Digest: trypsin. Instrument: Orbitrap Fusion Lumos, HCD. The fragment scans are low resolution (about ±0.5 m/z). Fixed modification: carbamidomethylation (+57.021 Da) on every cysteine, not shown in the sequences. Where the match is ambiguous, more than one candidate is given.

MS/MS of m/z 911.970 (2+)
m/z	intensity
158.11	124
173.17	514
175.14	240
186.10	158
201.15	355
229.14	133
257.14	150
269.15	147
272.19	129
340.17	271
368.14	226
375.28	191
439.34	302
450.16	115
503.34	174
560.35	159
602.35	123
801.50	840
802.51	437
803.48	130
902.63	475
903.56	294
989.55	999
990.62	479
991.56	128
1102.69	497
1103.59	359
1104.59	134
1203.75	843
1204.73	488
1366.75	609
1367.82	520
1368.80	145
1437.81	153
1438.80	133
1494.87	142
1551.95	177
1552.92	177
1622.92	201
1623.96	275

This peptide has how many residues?
The peptide is 18 residues long.

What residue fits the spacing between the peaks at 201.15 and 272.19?
Gap: 71.04 | Match: alanine (A) | Residue mass: 71.04

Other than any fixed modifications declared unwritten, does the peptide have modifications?
Nope.

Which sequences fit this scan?
TVAGGAYTLSTPNNTTVR
How sure: 99%

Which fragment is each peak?
989.55,y9
1203.75,y11
801.50,y7
1366.75,y12
1367.82,y12 13C
173.17,a2
1102.69,y10
1204.73,y11 13C
990.62,y9 13C
902.63,y8
802.51,y7 13C
1103.59,y10 13C
201.15,b2
439.34,b6-H2O
175.14,y1
368.14,b5-H2O
1622.92,y16
375.28,y3
1551.95,y15
1552.92,y15 13C
1437.81,y13
257.14,y2-NH3
1494.87,y14
1438.80,y13 13C
272.19,b3
158.11,y1-NH3
602.35,b7-H2O